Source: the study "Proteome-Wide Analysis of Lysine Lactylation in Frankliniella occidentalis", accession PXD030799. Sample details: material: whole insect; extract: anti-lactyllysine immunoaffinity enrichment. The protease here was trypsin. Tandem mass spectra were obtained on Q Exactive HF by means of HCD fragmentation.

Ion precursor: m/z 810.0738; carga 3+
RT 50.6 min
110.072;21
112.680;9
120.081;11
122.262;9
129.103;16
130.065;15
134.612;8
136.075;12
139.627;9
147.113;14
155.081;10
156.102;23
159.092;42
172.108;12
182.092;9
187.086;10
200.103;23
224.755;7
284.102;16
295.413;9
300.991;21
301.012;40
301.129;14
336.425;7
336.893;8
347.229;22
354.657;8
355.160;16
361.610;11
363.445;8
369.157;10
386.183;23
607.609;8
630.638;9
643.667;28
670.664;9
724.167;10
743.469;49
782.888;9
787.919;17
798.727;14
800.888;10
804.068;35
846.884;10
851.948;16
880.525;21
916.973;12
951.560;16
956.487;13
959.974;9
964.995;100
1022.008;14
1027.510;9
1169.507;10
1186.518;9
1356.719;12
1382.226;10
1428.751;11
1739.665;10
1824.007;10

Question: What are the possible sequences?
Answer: QAWNPEQFANQYAHPTVVK[Lactyl]K (very likely)

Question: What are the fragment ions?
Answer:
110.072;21 immonium H
112.680;9 unassigned
120.081;11 immonium F
122.262;9 unassigned
129.103;16 y1-H2O
130.065;15 unassigned
134.612;8 unassigned
136.075;12 immonium Y
139.627;9 unassigned
147.113;14 y1
155.081;10 unassigned
156.102;23 unassigned
159.092;42 immonium W
172.108;12 a2
182.092;9 b2-H2O
187.086;10 unassigned
200.103;23 b2
224.755;7 unassigned
284.102;16 unassigned
295.413;9 unassigned
300.991;21 unassigned
301.012;40 unassigned
301.129;14 internal-WN
336.425;7 unassigned
336.893;8 unassigned
347.229;22 y2
354.657;8 unassigned
355.160;16 internal-PEQ
361.610;11 unassigned
363.445;8 unassigned
369.157;10 b3-NH3
386.183;23 b3
607.609;8 unassigned
630.638;9 unassigned
643.667;28 unassigned
670.664;9 unassigned
724.167;10 unassigned
743.469;49 y6
782.888;9 unassigned
787.919;17 y13 2+
798.727;14 unassigned
800.888;10 unassigned
804.068;35 precursor-H2O 3+
846.884;10 unassigned
851.948;16 y14 2+
880.525;21 y7
916.973;12 unassigned
951.560;16 y8
956.487;13 y16-NH3 2+
959.974;9 unassigned
964.995;100 y16 2+
1022.008;14 y17 2+
1027.510;9 unassigned
1169.507;10 b10-NH3
1186.518;9 b10
1356.719;12 y11
1382.226;10 unassigned
1428.751;11 unassigned
1739.665;10 unassigned
1824.007;10 unassigned

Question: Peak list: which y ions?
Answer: y1, y2, y6, y7, y8, y11, y13, y14, y16 and y17.